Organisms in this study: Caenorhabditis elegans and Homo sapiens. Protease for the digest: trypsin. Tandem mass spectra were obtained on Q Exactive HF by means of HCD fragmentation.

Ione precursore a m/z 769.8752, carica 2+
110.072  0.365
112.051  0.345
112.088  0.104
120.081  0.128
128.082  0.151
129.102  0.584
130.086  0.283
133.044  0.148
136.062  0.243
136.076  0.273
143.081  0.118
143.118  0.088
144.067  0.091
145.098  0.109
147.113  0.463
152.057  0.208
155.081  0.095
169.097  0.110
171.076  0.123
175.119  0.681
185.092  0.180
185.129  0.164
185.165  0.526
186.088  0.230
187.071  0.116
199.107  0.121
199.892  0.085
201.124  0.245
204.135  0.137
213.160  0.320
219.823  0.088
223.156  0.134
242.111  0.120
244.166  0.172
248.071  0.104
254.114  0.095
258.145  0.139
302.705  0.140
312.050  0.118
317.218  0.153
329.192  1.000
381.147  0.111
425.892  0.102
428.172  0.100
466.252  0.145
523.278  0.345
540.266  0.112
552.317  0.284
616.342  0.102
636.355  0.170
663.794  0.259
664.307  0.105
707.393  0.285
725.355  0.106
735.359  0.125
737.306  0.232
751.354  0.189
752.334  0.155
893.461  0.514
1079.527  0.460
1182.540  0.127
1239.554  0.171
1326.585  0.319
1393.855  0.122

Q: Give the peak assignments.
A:
y1: 175.119
y3: 329.192
y4: 466.252
y5: 523.278
y6: 636.355
y7: 707.393
y9: 893.461
y11: 1079.527
y11²⁺: 540.266
y12: 1239.554
y13: 1326.585
y13²⁺: 663.794
b2: 213.160
a2: 185.165
int PG: 155.081
int AL: 185.129
int GE: 187.071
int LS: 201.124
int SC[Carbamidomethyl]: 248.071
H immonium: 110.072
R-NH3 immonium: 112.088
C(cam) immonium: 133.044

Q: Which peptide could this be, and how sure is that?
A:
1) VLSC[Carbamidomethyl]GEGEALGHPGR, 99%